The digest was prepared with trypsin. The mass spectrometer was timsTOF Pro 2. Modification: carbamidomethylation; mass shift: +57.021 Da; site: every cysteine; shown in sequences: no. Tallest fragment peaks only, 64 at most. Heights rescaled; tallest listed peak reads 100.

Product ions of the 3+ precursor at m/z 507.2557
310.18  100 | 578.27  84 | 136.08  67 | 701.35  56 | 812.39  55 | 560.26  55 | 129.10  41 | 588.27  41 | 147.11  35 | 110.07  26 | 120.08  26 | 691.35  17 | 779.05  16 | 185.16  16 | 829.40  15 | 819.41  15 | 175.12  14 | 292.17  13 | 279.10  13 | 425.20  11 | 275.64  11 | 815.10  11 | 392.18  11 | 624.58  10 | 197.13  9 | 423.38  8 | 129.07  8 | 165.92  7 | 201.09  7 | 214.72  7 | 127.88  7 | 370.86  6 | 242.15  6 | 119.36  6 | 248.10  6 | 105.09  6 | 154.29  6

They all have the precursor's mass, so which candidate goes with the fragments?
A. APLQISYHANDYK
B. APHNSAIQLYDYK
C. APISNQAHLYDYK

Candidate B, APHNSAIQLYDYK. Matches (b and y ions) = 3 for A, 9 for B and 6 for C.

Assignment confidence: 99%
Explained peaks:
- 147.11: y1
- 310.18: y2
- 425.20: y3
- 588.27: y4
- 701.35: y5
- 829.40: y6
- 578.27: b6
- 691.35: b7
- 819.41: b8
- 129.10: y1-H2O
- 292.17: y2-H2O
- 812.39: y6-NH3
- 560.26: b6-H2O
- 242.15: int(IQ)
- 279.10: int(YD)
- 110.07: immonium H
- 136.08: immonium Y